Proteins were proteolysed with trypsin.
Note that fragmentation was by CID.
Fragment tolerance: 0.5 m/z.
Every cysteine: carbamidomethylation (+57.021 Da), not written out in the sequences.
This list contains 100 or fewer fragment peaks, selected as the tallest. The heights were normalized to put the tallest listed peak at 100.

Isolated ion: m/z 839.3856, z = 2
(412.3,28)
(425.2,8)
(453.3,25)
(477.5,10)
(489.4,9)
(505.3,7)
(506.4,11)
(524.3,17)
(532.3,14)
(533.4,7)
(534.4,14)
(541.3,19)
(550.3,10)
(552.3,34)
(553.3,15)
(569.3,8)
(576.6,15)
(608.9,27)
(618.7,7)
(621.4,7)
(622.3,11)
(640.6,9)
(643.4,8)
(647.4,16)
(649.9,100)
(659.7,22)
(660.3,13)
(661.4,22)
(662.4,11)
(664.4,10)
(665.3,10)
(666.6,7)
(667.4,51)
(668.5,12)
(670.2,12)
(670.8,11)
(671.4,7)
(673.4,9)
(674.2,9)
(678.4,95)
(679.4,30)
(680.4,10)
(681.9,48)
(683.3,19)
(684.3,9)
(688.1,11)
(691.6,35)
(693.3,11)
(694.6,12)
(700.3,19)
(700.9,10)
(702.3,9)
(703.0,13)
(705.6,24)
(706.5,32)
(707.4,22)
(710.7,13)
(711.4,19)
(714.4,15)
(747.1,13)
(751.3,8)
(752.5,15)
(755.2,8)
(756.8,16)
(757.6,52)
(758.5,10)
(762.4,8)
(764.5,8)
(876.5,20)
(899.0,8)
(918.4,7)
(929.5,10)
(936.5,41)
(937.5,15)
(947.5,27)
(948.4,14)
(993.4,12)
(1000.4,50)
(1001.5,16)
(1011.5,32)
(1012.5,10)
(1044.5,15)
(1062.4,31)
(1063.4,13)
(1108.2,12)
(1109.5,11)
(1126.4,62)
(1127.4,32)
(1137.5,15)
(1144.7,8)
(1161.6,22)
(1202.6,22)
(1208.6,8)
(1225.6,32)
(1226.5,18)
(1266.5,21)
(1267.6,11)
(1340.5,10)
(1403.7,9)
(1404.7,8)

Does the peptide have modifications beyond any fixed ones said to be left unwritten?
Yes. On the peptide: oxidation on M8.

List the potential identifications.
LTTHVDAM[+15.9949]DHEHQK
Assignment confidence: 0.99
Alternative assignments: n/a

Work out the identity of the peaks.
ion	m/z
y(3)	412.3
y(4)	541.3
y(5)	678.4
y(8)	1011.5
y(8) 2+	506.4
y(9)	1126.4
y(10)	1225.6
y(11) 2+	681.9
b(4)	453.3
b(5)	552.3
b(6)	667.4
b(9)	1000.4
b(10)	1137.5
b(11)	1266.5
b(12)	1403.7
y(5)-H2O	660.3
y(8)-H2O	993.4
y(10)-NH3	1208.6
b(5)-H2O	534.4
a(4)	425.2
a(5) or y(4)-NH3	524.3
b(5) isotope	553.3
b(6) isotope	668.5
y(5) isotope	679.4
b(9) isotope	1001.5
y(8) isotope	1012.5
y(9) isotope	1127.4
y(10) isotope	1226.5
b(11) isotope	1267.6
b(12) isotope	1404.7

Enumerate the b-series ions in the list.
b4, b5, b6, b9, b10, b11 and b12.